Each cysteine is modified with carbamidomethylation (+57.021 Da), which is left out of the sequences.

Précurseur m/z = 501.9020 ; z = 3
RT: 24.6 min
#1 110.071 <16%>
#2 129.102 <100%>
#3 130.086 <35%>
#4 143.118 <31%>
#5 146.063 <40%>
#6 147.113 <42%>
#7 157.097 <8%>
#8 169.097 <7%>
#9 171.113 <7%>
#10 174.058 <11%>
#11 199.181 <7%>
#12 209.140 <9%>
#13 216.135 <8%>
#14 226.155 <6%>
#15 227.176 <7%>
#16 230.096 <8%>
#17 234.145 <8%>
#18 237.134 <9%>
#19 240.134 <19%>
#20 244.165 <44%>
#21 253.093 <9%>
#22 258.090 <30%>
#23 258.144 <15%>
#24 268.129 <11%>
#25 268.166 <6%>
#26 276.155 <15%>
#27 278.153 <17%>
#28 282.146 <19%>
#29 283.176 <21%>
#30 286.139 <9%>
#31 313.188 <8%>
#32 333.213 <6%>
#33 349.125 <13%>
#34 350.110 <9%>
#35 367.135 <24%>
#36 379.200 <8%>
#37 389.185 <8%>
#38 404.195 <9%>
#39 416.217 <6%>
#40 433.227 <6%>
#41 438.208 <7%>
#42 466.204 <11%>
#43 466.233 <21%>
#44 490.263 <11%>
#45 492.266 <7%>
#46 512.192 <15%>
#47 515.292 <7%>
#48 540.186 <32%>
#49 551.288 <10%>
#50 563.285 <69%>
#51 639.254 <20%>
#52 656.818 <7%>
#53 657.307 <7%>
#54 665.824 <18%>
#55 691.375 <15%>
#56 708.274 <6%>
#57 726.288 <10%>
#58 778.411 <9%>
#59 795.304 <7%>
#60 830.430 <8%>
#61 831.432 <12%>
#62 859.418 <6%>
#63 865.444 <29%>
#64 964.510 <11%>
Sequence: (carb)-MNNHVSSKPSTMK - probable
Mods: carbamylation on the N-terminus
Formula: C60H102N20O21S2
Precursor error: -8.5 ppm
Backbone bonds with an ion: 10 of 12
Source protein: Fatty acid CoA ligase Acsl3 (ACSL3, O95573)
Residues the ladder does not order: M1-N3
Peak labels: 110.071 imm(H), 129.102 y1-H2O, 130.086 y1-NH3, 147.113 y1, 268.129 PST-H2O internal, 278.153 y2, 282.146 y5++, 286.139 PST internal, 313.188 SKP internal, 379.200 y3, 433.227 y8++, 438.208 NHVS internal, 466.233 y4, 551.288 y10++, 563.285 y5, 656.818 y12-NH3++, 691.375 y6, 778.411 y7, 865.444 y8, 964.510 y9

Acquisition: Taxon: Homo sapiens. Sample details: clinical group: histologically normal; time: adult; material: spinal cord; extract: basic reversed-phase peptide fractionation; method: basic reversed-phase fractionation, LTQ Orbitrap Elite; fraction: 20. The proteins had been digested by trypsin. Fragmentation type: HCD.